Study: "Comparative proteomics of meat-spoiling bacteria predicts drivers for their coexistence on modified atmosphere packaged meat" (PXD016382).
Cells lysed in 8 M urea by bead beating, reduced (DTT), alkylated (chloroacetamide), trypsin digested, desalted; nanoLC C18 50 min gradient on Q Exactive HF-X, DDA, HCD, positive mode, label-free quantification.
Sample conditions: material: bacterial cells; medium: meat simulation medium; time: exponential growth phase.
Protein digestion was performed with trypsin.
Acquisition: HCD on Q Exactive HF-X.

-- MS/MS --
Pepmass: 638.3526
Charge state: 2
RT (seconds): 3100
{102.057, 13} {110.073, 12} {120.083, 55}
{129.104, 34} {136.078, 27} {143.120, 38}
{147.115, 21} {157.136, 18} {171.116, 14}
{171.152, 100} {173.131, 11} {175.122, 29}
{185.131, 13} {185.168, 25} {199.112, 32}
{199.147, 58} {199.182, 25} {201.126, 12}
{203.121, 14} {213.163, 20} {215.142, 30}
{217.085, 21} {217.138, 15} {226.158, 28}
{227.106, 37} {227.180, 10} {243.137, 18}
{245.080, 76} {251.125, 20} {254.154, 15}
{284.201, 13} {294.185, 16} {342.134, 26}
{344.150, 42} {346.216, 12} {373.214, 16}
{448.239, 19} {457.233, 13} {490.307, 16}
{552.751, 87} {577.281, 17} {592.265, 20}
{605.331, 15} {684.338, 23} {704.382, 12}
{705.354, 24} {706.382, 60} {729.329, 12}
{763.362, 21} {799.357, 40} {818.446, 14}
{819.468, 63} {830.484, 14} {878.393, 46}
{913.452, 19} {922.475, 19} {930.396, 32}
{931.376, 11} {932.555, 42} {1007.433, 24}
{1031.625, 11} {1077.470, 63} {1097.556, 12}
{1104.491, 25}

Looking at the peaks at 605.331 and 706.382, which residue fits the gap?
Delta = 101.051; match: threonine (T) (residue mass 101.048).

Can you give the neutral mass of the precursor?
1274.691 Da, which is the difference m/z − 1.00728 multiplied by 2.

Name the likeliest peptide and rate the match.
- N[Deamidated]EVLLTDTTLR (98%)

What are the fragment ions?
245.080 b2; 819.468 y7; 706.382 y6; 344.150 b3; 932.555 y8; 175.122 y1; 217.085 a2; 490.307 y4; 605.331 y5; 102.057 E immonium; 457.233 b4; 1031.625 y9

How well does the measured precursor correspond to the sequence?
The error is +14.8 ppm, given a calculated m/z of 638.3432.